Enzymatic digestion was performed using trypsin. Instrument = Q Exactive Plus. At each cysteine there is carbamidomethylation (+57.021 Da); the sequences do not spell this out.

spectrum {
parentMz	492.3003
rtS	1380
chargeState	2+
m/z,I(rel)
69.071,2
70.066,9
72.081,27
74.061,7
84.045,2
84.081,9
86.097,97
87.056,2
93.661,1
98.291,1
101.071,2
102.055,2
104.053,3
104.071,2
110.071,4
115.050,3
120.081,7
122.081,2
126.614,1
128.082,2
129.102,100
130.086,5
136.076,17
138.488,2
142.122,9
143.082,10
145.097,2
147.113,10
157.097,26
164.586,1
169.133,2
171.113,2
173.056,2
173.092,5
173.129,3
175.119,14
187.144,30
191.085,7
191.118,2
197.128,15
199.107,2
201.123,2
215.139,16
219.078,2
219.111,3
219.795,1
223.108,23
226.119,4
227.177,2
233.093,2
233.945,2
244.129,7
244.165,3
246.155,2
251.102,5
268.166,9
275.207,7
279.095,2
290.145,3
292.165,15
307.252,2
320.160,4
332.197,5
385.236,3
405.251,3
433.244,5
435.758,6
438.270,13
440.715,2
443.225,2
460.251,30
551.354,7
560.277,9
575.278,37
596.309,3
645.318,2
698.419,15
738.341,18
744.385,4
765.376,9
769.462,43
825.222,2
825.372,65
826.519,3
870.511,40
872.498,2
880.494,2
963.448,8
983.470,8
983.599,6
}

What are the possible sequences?
- ITAFIYKK (very high)

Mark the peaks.
74.061 imm. T, 84.081 imm. K-NH3, 86.097 imm. L/I, 120.081 imm. F, 129.102 y1-H2O, 130.086 y1-NH3, 136.076 imm. Y, 147.113 y1, 187.144 a2, 197.128 b2-H2O, 215.139 b2, 268.166 b3-H2O, 275.207 y2, 320.160 int(TAF), 332.197 int(AFI), 385.236 y6++, 405.251 a4, 433.244 b4, 435.758 y7++, 438.270 y3, 551.354 y4, 698.419 y5, 769.462 y6, 870.511 y7

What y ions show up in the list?
y1, y2, y3, y4, y5, y6 and y7.